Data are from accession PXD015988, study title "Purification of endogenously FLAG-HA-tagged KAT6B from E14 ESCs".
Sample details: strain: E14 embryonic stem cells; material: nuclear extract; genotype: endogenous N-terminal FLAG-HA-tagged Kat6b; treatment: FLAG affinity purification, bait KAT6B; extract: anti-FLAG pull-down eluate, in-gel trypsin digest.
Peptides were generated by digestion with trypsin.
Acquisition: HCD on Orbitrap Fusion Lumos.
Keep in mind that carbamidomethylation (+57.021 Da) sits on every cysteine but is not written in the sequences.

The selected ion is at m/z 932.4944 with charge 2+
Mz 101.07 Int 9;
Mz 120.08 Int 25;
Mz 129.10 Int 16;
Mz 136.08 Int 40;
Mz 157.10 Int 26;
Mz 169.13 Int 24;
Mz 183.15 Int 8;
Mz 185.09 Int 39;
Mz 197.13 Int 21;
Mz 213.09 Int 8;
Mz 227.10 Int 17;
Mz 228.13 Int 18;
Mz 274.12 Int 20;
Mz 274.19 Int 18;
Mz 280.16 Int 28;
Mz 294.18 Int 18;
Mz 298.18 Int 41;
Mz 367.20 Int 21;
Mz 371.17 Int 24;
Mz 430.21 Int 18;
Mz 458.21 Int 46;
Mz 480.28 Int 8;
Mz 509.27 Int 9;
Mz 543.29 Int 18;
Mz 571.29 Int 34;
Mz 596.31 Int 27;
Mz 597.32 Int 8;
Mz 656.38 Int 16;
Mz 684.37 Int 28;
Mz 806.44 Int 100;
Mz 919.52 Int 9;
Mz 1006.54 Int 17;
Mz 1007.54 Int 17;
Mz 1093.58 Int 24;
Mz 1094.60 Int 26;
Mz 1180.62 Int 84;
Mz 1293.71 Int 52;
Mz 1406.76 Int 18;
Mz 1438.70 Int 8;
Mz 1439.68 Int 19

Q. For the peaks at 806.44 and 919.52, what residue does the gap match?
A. The distance between the peaks is 113.08, which fits the residue mass of leucine or isoleucine (L/I), 113.08.

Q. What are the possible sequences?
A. SPLCLLSSSLPLSSQFK - almost certain

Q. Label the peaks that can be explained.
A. 101.07 (imm Q), 120.08 (imm F), 129.10 (y1-H2O), 157.10 (a2), 185.09 (b2), 274.12 (LC internal), 280.16 (b3-H2O), 294.18 (y2), 298.18 (b3), 371.17 (PLC internal), 430.21 (a4), 458.21 (b4), 509.27 (y4), 543.29 (a5), 571.29 (b5), 596.31 (y5), 656.38 (a6), 684.37 (b6), 806.44 (y7), 919.52 (y8), 1006.54 (y9), 1007.54 (y9 iso1), 1093.58 (y10), 1180.62 (y11), 1293.71 (y12), 1406.76 (y13)

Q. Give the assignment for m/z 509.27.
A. The peak at m/z 509.27 is y4: the last 4 residues (SQFK), charge 1+.